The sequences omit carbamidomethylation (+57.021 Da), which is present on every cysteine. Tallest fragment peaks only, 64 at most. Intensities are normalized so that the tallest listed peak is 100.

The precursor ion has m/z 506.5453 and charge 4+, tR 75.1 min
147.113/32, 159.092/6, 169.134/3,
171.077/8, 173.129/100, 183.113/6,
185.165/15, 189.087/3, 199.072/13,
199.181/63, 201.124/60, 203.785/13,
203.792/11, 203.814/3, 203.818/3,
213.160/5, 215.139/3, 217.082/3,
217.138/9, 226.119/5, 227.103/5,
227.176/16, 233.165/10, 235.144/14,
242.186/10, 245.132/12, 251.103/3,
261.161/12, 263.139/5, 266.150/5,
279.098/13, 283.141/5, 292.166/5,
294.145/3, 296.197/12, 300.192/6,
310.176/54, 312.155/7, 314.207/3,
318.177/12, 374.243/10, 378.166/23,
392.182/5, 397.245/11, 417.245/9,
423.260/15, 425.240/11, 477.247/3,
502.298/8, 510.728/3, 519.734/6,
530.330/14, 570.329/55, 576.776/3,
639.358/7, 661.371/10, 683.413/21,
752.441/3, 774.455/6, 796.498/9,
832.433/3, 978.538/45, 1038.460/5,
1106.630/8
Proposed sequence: LLSLVYDIKPELHQNLK (99%)
Theoretical neutral mass: 2022.1514 Da; Mass error: +0.4 ppm; Intensity explained: 29%; Bonds covered: 9 of 16; Precursor neutral mass: 2022.152 Da
Ion assignments: 147.113 (y1); 374.243 (y3); 502.298 (y4); 639.358 (y5); 752.441 (y6); 978.538 (y8); 1106.630 (y9); 227.176 (b2); 314.207 (b3); 242.186 (y2-H2O); 296.197 (b3-H2O); 199.181 (a2); 300.192 (int. SLV); 378.166 (int. VYD); 392.182 (int. YDI); 477.247 (int. PELH)

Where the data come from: Protease used: trypsin. Source instrument: Q Exactive.